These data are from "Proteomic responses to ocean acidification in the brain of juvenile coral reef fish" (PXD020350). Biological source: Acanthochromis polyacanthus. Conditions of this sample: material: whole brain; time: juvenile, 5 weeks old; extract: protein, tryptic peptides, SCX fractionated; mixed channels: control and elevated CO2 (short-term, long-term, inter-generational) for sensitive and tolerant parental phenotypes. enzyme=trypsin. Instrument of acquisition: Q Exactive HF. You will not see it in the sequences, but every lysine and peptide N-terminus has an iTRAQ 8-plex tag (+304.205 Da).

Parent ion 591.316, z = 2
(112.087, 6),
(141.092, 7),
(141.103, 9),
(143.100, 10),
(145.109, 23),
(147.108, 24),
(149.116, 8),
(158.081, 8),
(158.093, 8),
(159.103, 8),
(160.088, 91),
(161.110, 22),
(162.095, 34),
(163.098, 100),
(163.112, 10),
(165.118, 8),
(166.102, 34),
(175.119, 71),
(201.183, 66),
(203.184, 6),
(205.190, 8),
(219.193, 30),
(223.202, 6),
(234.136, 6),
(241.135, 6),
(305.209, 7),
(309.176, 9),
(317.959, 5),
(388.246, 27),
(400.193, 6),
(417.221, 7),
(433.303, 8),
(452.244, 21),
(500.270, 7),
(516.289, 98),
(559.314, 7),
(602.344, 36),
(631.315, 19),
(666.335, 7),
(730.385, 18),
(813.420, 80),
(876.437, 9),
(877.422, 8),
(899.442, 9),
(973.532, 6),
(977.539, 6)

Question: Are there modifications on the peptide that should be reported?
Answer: Yep: oxidation on M1.

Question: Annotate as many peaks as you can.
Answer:
112.087 → immonium R-NH3
158.093 → y1-NH3
175.119 → y1
400.193 → y4-NH3
417.221 → y4
452.244 → b1
516.289 → y5
559.314 → precursor-CH4SO²⁺
602.344 → b3-CH4SO
631.315 → y6
730.385 → y7

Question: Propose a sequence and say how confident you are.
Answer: M(ox)VDVGGQR, probability 99%

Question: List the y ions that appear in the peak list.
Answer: y1, y4, y5, y6 and y7.

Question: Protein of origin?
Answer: G protein subunit alpha 13 (A0A3Q1EUM6), residues 221 to 228; it is shared, with other genes numbering 13.

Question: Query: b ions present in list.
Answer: b1.